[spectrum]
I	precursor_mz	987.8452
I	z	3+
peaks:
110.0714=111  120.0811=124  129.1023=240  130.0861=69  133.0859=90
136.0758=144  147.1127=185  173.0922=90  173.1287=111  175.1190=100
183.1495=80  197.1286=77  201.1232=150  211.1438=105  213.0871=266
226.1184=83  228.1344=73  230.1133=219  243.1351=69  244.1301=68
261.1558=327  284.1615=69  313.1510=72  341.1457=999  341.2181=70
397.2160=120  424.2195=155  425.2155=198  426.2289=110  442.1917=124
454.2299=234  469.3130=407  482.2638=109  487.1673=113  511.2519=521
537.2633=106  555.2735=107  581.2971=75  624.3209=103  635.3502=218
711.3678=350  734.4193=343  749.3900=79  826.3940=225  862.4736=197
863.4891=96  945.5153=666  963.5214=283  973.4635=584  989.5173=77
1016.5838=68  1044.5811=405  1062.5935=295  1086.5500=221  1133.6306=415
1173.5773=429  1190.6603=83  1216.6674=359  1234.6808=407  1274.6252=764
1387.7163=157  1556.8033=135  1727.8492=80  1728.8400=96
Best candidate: LSSHPIVQTVATPDQITSIFDSISYNK
Assignment confidence: secure
Not ruled out: none
PTMs: none
Monoisotopic mass: 2960.5131 Da
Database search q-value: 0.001
Assignments: 110.0714 -> imm. H, 120.0811 -> imm. F, 129.1023 -> y1-H2O, 130.0861 -> y1-NH3, 136.0758 -> imm. Y, 147.1127 -> y1, 173.0922 -> internal-AT, 173.1287 -> a2, 183.1495 -> internal-PI-CO, 201.1232 -> b2, 211.1438 -> internal-PI, 213.0871 -> internal-PD, 228.1344 -> internal-VQ, 230.1133 -> internal-QT, 244.1301 -> y2-NH3, 261.1558 -> y2, 341.1457 -> internal-PDQ, 341.2181 -> internal-IVQ, 397.2160 -> a4, 424.2195 -> y3, 425.2155 -> b4, 442.1917 -> internal-TPDQ, 454.2299 -> internal-PDQI, 482.2638 -> b9^2+, 511.2519 -> y4, 555.2735 -> internal-PDQIT, 635.3502 -> b6, 711.3678 -> y6, 734.4193 -> b7, 749.3900 -> y13-H2O^2+, 826.3940 -> y7, 862.4736 -> b8, 945.5153 -> b9-H2O, 963.5214 -> b9, 973.4635 -> y8, 1044.5811 -> b10-H2O, 1062.5935 -> b10, 1086.5500 -> y9, 1133.6306 -> b11, 1173.5773 -> y10, 1216.6674 -> b12-H2O, 1234.6808 -> b12, 1274.6252 -> y11, 1387.7163 -> y12, 1556.8033 -> b15-H2O, 1727.8492 -> y15, 1728.8400 -> y15 isotope

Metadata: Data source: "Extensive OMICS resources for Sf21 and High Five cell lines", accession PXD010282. Organisms in this study: Spodoptera frugiperda and Trichoplusia ni. Proteolysis: trypsin. The peak lists were processed by MaxQuant, which moves fragments of known charge to their 1+ m/z.